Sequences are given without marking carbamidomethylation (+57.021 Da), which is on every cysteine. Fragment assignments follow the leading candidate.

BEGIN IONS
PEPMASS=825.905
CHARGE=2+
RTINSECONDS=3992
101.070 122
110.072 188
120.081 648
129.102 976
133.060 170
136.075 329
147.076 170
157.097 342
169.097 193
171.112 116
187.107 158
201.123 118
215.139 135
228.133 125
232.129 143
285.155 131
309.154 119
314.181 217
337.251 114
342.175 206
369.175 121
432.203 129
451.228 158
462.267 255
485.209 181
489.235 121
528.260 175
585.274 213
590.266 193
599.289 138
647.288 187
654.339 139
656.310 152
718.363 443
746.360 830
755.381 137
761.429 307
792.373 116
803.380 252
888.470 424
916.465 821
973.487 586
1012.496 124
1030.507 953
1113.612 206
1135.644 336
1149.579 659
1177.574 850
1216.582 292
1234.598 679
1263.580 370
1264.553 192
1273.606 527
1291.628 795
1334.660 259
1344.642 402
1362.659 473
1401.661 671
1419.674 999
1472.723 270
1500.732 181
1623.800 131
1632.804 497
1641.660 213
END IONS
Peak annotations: y2 +GG 133.060, y3 +V 232.129, b4 432.203, b6 +GT 590.266, b7 +G 647.288, b8 +V 746.360, b9 +G 803.380, b10 +L 916.465, b11 +G 973.487, b12 +G 1030.507, b13 +F 1177.574, b14 +G 1234.598, b15 +G 1291.628, b16 +A 1362.659, b17 +G 1419.674, b12-H2O 1012.496, b14-H2O 1216.582, b15-H2O 1273.606, b16-H2O 1344.642, b17-H2O 1401.661, b18-H2O 1500.732, a8 718.363, a10 888.470, a13 1149.579, a16 1334.660, internal GV-CO 129.102, internal GV 157.097, internal GL 171.112, internal GLG 228.133, internal GLGG 285.155, imm. F 120.081
Proposed peptide: RGSMGTGVGLGGFGGAGVGG (0.99)
Mods: none
Share of listed intensity explained: 69%
Cleavages seen: 14 of 19
Taxon: Mus musculus
Precursor neutral mass: 1649.795 Da

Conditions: Sample origin: Mus musculus. The peptides under study were measured in the absence of a protease digestion step. The mass spectrometer used for acquisition was Q Exactive.